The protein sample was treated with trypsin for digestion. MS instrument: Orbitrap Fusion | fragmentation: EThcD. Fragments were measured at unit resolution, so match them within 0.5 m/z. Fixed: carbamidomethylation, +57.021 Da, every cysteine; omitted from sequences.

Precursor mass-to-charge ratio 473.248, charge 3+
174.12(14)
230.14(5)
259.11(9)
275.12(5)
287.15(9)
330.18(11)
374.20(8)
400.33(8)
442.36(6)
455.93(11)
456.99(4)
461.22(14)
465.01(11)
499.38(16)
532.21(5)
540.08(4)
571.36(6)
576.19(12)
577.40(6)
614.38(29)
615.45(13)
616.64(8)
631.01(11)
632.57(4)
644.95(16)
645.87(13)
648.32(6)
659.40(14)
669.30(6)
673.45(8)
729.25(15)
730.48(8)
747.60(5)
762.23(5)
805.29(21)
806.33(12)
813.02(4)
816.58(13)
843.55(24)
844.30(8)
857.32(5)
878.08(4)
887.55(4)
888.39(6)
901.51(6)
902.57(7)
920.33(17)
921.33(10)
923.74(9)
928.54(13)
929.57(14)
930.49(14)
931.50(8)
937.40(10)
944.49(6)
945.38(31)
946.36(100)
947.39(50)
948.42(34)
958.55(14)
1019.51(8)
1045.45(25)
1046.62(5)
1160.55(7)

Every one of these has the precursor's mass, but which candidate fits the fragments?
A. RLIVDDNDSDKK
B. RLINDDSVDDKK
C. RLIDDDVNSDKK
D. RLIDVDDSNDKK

Best fit: A

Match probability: 0.99
Peak identities:
c1	174.12
z2	259.11
y2	275.12
c2	287.15
z3	374.20
c3	400.33
z4	461.22
c4	499.38
z5	576.19
c5	614.38
c11^2+	644.95
z7	805.29
c7	843.55
z8	920.33
c8	958.55
c9	1045.45
c10	1160.55